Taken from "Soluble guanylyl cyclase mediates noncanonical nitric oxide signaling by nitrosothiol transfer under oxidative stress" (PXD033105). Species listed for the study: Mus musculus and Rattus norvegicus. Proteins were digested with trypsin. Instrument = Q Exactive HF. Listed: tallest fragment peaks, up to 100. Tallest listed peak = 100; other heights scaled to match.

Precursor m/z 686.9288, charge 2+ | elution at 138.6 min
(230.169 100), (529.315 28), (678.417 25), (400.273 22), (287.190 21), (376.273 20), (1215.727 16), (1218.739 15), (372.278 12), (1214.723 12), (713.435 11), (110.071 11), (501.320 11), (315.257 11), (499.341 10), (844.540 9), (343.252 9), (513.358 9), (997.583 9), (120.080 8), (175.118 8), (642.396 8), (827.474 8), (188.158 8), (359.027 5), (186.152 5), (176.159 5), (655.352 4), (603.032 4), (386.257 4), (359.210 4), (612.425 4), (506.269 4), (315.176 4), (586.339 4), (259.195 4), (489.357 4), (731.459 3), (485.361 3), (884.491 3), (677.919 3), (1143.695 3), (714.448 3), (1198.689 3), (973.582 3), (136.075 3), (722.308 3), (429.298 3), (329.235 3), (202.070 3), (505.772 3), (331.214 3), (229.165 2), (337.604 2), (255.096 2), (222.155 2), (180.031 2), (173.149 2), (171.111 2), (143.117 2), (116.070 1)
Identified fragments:
whole tag: 230.169
a1+: 259.195
b1+: 287.190
a2+: 372.278
y1+: 376.273
b2+: 400.273
y2+: 489.357
a3+: 501.320
b3+: 529.315
b4+: 642.396
parent-H2O++: 677.919
parent-NH3++: 678.417
b5+: 713.435
y5+: 731.459
b6+: 827.474
y6+: 844.540
b7+: 884.491
y7+: 973.582
b8+: 997.583
Best candidate: (tmt)-GLELANGIK(tmt) (very strong)
Precursor error: -4.4 ppm
Matched intensity: 59%
Bond coverage: 8 of 8
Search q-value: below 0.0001